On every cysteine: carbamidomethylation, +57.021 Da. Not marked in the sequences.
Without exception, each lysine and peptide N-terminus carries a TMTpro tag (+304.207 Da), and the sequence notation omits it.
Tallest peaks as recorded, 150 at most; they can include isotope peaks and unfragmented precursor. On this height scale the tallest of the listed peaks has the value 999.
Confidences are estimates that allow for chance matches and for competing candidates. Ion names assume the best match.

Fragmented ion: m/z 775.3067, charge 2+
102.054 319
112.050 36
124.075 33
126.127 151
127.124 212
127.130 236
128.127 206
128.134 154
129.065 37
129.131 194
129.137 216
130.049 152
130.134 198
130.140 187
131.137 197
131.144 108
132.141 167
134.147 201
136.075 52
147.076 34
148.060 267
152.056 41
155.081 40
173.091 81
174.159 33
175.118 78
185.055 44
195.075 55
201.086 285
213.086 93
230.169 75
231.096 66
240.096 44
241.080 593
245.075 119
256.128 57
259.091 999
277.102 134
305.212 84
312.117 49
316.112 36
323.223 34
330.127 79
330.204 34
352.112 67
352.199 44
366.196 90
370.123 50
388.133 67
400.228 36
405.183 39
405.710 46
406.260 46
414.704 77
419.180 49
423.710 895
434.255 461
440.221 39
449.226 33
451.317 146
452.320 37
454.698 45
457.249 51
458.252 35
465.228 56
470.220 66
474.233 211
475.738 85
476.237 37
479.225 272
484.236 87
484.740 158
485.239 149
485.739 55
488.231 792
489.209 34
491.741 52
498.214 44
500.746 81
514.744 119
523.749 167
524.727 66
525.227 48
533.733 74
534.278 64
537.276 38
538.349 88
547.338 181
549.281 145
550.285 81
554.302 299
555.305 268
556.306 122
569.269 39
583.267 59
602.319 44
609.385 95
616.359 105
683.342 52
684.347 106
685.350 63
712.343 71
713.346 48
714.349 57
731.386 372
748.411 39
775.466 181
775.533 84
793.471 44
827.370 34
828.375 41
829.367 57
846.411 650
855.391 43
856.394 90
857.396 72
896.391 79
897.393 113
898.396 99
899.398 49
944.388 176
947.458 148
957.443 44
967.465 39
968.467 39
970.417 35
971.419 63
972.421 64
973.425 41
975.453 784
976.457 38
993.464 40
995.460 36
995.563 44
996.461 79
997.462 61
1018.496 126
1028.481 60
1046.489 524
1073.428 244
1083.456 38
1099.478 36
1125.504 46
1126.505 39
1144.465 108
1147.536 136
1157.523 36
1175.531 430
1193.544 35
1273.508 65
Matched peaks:
y1	148.06
y2	277.10
b1	434.26
b2	547.34
b4	829.37
b5	944.39
b6	1073.43
b7	1144.47
b8	1273.51
y1-H2O	130.05
y2-H2O	259.09
y3-H2O	388.13
b3-H3PO4	616.36
b4-H3PO4	731.39
b5-H3PO4	846.41
b6-H3PO4	975.45
b7-H3PO4	1046.49
b8-H3PO4	1175.53
a1	406.26
int EAE-H2O	312.12
int DEA	316.11
int EAE	330.13
immonium E	102.05
whole tag	305.21
reporter	126.13
reporter	127.12
reporter	127.13
reporter	128.13
reporter	128.13
reporter	129.13
reporter	129.14
reporter	130.13
reporter	130.14
reporter	131.14
reporter	131.14
reporter	132.14
reporter	134.15
b6-H3PO4 13C	976.46
Possible sequences: {"EIS[Phospho]DDEAEEE": "99%"}
Modified residues: phosphorylation on S3 | Formula: C53[13C]7H94N11[15N]2O32P | Monoisotopic mass: 1548.6041 Da | Error: -3.4 ppm | Share of listed intensity explained: 46% | Bonds covered: 8 of 9 | Cleavage: one end was not made by the enzyme | Stretches of unproven order: S3-D4

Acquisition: Experimental condition: fraction: 1. The digestion used trypsin. Fragmentation method: HCD.